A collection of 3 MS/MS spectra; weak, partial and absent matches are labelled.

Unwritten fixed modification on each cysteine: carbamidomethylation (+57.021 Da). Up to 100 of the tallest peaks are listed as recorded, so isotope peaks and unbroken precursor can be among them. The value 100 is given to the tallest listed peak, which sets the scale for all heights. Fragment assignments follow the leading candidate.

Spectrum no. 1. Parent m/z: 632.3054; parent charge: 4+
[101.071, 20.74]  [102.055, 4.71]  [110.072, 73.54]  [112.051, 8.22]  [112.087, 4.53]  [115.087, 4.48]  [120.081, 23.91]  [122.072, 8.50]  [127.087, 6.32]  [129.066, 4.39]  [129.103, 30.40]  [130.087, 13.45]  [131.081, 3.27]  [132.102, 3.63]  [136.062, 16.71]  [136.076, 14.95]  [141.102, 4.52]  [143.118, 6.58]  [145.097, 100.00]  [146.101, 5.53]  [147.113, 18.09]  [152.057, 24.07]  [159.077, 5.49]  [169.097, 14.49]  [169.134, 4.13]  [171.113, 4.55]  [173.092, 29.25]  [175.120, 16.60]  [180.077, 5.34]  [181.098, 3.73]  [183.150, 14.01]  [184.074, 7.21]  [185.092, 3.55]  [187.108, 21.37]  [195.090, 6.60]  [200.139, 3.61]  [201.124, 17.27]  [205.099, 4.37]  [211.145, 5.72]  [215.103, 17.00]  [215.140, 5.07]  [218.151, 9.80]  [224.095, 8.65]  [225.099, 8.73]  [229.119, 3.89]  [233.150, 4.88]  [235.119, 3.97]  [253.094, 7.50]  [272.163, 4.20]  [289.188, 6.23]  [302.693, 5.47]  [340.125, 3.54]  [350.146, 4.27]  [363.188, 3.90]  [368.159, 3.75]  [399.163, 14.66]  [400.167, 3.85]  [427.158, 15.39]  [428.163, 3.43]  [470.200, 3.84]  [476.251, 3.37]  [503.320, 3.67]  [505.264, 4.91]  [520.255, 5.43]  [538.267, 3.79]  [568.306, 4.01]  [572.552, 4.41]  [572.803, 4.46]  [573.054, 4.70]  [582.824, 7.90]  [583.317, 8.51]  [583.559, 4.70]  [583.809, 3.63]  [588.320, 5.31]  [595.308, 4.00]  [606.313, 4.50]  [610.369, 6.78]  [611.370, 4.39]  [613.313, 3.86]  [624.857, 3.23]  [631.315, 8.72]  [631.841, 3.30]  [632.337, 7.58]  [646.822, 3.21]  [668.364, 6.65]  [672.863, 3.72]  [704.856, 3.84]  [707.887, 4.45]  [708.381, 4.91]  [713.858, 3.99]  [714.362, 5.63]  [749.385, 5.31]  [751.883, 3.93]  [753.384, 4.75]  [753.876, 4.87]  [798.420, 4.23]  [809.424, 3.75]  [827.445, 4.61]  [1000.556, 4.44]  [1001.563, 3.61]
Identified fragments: 102.055 = a1, 110.072 = immonium H, 112.087 = immonium R-NH3, 120.081 = immonium F, 129.103 = y1-H2O, 130.087 = y1-NH3, 147.113 = y1, 173.092 = y3-H2O²⁺, 350.146 = b3-H2O, 363.188 = y3, 368.159 = b3, 520.255 = b5-H2O, 538.267 = b5, 583.809 = b11²⁺, 704.856 = y13-H3PO4²⁺, 753.384 = y14-H3PO4²⁺
Matches:
1. ETHLGPLSSPFSRS[Phospho]PSTSTITDK via the M+1 peak: 0.25
2. ETHLGPLSSPFSRSPSTS[Phospho]TITDK via the M+1 peak: 0.10
3. ETHLGPLSSPFSRSPS[Phospho]TSTITDK via the M+1 peak: 0.05
4. ETHLGPLSSPFSRSPST[Phospho]STITDK via the M+1 peak: 0.05
The peaks do not settle the modification site.

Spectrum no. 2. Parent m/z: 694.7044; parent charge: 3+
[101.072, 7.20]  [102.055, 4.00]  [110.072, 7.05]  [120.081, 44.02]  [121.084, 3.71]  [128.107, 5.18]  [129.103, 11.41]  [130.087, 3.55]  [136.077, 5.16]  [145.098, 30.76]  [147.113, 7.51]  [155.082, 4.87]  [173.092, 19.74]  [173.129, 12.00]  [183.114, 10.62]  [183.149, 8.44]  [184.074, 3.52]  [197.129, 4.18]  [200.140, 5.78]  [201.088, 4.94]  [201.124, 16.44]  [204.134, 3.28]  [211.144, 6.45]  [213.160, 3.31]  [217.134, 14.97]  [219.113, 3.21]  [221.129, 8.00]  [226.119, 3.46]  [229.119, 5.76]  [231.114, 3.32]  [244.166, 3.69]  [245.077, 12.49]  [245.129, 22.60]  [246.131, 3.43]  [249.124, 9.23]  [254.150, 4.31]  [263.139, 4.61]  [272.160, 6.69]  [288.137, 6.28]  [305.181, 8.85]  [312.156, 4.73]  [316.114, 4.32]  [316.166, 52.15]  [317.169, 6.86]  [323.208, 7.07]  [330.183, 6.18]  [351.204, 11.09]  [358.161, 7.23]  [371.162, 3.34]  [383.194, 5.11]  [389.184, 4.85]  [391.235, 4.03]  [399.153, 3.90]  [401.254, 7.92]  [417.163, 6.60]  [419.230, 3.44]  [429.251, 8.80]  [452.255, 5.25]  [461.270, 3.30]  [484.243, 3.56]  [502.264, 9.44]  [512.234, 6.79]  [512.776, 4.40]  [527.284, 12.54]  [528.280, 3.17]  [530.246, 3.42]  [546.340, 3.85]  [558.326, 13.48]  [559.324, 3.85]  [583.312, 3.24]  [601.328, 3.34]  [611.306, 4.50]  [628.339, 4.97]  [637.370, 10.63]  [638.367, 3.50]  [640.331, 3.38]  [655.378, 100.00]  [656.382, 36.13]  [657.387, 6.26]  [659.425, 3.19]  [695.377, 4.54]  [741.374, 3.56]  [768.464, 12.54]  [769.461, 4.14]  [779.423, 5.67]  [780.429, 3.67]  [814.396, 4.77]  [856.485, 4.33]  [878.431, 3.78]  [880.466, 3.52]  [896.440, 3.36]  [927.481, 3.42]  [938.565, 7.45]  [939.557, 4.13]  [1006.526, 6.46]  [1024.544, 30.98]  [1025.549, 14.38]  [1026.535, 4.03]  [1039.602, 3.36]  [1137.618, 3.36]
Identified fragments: 102.055 = immonium E, 110.072 = immonium H, 120.081 = immonium F, 121.084 = immonium F 13C, 129.103 = y1-H2O, 130.087 = y1-NH3, 145.098 = a2, 147.113 = y1, 155.082 = b2-H2O, 173.092 = b2, 316.114 = internal AED, 316.166 = internal PFA, 317.169 = internal PFA 13C, 358.161 = internal EDL, 399.153 = b4-H2O, 417.163 = b4, 429.251 = internal PFAL, 512.234 = b5-H2O, 512.776 = y9²⁺, 530.246 = b5, 611.306 = b6-H2O, 628.339 = y5, 640.331 = internal PLADDK, 814.396 = y7, 927.481 = y8, 1006.526 = y9-H2O, 1024.544 = y9, 1025.549 = y9 13C, 1137.618 = y10
Matches:
1. TAEDLVPFALPLADDKTHK via the M+1 peak: 0.99
Mods: none | Share of listed intensity explained: 36% | Cleavages seen: 9 of 18 | Source protein: H/ACA ribonucleoprotein complex subunit 2 (NCU08951, Q1K6L4) | Order not shown by the fragments: T1-A2, E3-D4, V6-A9, A13-D14, D15-H18

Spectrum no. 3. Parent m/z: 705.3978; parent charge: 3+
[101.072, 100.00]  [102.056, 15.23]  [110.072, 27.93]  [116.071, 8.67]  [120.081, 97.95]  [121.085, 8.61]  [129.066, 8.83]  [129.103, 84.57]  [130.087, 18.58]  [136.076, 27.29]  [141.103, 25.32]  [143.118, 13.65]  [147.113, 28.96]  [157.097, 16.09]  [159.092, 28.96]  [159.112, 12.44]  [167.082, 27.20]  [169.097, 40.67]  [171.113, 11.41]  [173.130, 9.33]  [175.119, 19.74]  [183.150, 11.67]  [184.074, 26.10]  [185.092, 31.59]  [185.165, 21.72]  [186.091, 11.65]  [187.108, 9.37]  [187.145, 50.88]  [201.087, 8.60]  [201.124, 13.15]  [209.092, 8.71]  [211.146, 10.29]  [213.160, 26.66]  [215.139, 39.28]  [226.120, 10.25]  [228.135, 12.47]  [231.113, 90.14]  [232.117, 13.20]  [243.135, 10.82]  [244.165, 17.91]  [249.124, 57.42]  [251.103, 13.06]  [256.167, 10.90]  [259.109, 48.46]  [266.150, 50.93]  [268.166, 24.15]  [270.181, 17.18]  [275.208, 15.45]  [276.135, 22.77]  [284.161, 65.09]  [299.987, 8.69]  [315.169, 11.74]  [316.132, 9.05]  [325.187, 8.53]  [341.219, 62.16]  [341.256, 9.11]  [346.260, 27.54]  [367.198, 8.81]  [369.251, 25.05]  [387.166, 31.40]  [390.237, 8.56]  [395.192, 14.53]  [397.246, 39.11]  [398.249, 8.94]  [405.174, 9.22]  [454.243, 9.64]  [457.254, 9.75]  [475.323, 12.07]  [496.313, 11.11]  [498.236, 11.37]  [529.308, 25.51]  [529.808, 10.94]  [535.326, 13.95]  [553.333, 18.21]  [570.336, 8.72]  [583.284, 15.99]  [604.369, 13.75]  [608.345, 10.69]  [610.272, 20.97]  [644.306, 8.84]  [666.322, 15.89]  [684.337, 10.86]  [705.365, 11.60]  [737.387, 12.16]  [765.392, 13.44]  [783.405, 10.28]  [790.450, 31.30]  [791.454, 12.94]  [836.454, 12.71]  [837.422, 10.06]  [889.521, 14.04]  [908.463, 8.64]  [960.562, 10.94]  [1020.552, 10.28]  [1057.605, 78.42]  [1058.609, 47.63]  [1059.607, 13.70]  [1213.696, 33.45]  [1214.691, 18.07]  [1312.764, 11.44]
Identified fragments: 101.072 = immonium Q, 102.056 = a1, 120.081 = immonium F, 121.085 = immonium F 13C, 129.103 = y1-H2O, 130.087 = y1-NH3, 147.113 = y1, 159.092 = immonium W, 249.124 = a2, 256.167 = internal VGV, 259.109 = b2-H2O, 266.150 = internal PSV-H2O, 268.166 = internal VPA, 270.181 = internal LVG, 275.208 = y2, 284.161 = internal PSV, 325.187 = internal GVPA, 369.251 = internal VLVG, 387.166 = b3-H2O, 397.246 = internal PSVL, 398.249 = internal PSVL 13C, 405.174 = b3, 454.243 = internal PAVW, 475.323 = y4, 496.313 = internal PSVLV, 529.308 = y9²⁺, 529.808 = y9²⁺ 13C, 553.333 = internal PSVLVG, 570.336 = y10-NH3²⁺, 583.284 = internal PAVWE, 604.369 = y5, 684.337 = internal PAVWET, 783.405 = b7-H2O, 790.450 = y6, 791.454 = y6 13C, 889.521 = y7, 960.562 = y8, 1057.605 = y9, 1058.609 = y9 13C, 1059.607 = y9 13C2, 1213.696 = y11, 1214.691 = y11 13C, 1312.764 = y12
Matches:
1. EFQPSVLVGVPAVWETVKK via the M+1 peak: 0.98
Mods: none | Share of listed intensity explained: 54% | Cleavages seen: 11 of 18 | Source protein: Acyl-CoA synthetase (NCU04380, Q7RZ92) | Order not shown by the fragments: E1-Q3, P4-L7, G9-V10, T16-V17

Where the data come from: The sample comes from Neurospora crassa. Digestion of the proteins employed trypsin. The mass spectrometer was Q Exactive.